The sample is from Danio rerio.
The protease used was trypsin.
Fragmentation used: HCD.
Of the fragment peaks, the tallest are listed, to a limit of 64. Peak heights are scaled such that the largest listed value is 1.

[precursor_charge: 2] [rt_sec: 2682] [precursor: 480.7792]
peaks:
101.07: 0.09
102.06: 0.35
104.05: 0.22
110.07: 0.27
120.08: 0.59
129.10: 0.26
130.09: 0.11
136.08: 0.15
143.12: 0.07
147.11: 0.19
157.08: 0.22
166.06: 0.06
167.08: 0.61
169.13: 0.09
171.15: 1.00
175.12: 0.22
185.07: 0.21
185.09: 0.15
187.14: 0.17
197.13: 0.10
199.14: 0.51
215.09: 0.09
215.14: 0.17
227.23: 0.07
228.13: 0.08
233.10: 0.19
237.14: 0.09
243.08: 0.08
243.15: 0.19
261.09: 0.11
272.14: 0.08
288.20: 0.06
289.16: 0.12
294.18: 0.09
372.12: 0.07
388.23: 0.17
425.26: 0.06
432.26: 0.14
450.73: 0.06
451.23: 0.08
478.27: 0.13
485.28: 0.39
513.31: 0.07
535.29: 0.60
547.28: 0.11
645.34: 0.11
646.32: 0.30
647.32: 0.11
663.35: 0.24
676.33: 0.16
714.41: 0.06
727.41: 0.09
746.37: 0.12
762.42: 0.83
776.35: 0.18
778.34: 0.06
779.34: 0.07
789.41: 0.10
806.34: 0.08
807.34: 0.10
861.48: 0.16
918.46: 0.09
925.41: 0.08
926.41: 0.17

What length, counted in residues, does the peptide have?
9 amino acid residues.

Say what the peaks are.
101.07 = Q immonium; 120.08 = F immonium; 129.10 = y1-H2O; 130.09 = y1-NH3; 147.11 = y1; 167.08 = int PS-H2O; 171.15 = a2; 185.09 = int PS; 199.14 = b2; 228.13 = int VQ; 294.18 = y2; 478.27 = y4; 535.29 = y5; 645.34 = y6-H2O; 646.32 = y6-NH3; 663.35 = y6; 762.42 = y7; 861.48 = y8

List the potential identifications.
VVVQGPSFK
Match confidence: high, 99%
Other candidates: none found